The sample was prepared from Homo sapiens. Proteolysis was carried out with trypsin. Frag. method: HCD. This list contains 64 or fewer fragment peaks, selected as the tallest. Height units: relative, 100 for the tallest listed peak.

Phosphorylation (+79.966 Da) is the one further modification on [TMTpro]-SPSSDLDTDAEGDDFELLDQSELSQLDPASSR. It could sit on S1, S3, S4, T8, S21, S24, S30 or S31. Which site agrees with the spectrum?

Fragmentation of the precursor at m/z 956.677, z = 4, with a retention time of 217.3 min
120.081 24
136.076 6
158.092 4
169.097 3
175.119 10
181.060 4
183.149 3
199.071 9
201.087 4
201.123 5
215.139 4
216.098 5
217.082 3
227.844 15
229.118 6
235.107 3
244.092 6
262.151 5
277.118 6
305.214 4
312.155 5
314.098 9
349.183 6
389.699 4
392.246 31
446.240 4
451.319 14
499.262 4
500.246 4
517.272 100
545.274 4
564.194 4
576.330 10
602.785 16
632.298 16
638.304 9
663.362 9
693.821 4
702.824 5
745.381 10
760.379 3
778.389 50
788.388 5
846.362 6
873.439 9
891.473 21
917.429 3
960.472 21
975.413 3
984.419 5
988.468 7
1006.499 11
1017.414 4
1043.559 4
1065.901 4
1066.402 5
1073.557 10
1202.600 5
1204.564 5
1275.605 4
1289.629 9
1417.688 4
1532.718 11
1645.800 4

Modification site T8, peptide [TMTpro]-SPSSDLDT[Phospho]DAEGDDFELLDQSELSQLDPASSR. Evidence: b5 at 778.389, b6 at 891.473 and b7 at 1006.499. Fits T8. Does not fit S4. For b5 at 778.389, b6 at 891.473 and b7 at 1006.499, T8 gives a match and placement on S3 gives none. The modification must be on T8, not on S1, to fit b1 at 392.246, b5 at 778.389 and b6 at 891.473.

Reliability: near certain
Peak assignments:
mz,ion
175.119,y1
262.151,y2
349.183,y3
517.272,y5
632.298,y6
745.381,y7
873.439,y8
960.472,y9
1073.557,y10
1202.600,y11
1289.629,y12
1417.688,y13
1532.718,y14
1645.800,y15
392.246,b1
576.330,b3
663.362,b4
778.389,b5
891.473,b6
1006.499,b7
158.092,y1-NH3
499.262,y5-H2O
500.246,y5-NH3
760.379,b5-H2O
1204.564,b9-H3PO4
1275.605,b10-H3PO4
169.097,int. PA
199.071,int. SE-H2O
201.087,int. AE
201.123,int. LS
216.098,int. QS
217.082,int. SE
229.118,int. DL
244.092,int. DQ
277.118,int. FE
120.081,immonium F
305.214,tag ion